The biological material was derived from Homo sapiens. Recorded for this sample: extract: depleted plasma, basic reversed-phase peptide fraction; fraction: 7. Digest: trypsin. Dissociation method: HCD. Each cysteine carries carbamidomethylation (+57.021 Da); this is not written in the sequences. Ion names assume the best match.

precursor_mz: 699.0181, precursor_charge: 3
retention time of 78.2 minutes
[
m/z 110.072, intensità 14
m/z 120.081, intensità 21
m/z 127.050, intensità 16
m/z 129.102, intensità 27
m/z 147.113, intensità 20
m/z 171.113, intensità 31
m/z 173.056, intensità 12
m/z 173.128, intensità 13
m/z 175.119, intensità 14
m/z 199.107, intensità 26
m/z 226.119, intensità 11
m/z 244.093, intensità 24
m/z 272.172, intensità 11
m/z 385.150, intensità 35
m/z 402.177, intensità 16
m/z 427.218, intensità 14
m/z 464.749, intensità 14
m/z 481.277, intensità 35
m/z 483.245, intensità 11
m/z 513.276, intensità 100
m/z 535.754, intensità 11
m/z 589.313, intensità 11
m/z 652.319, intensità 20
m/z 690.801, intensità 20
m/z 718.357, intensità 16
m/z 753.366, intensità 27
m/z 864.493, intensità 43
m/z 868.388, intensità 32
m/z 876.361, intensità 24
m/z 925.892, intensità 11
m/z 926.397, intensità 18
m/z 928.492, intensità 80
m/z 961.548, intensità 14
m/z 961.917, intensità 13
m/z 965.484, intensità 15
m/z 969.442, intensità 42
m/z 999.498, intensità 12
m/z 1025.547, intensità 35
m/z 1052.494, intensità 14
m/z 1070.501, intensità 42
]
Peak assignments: 175.119: y1+ | 272.172: y2+ | 589.313: y5+ | 718.357: y6+ | 928.492: y8+ | 464.749: y8++ | 1025.547: y9+ | 513.276: y9++ | 999.498: y18++ | 199.107: b2+ | 427.218: b4+ | 1070.501: b10+ | 535.754: b10++ | 864.493: y8-CH4SO+ | 961.548: y9-CH4SO+ | 481.277: y9-CH4SO++ | 1052.494: b10-H2O+ | 171.113: a2+
Peptide call: PTIDKPSEDSPPLEM(+15.99)LGPR
Probability correct: 99%
Modified residues: oxidation on M15
Chemical formula: C90H147N23O32S
Theoretical neutral mass: 2094.0303 Da
Matched intensity: 54%
From protein: Inter-alpha-trypsin inhibitor heavy chain H1 (ITIH1, P19827)
Position in protein: 622-640
Order taken from the database: I3-D4, K5-S10, P12-L13, M15-G17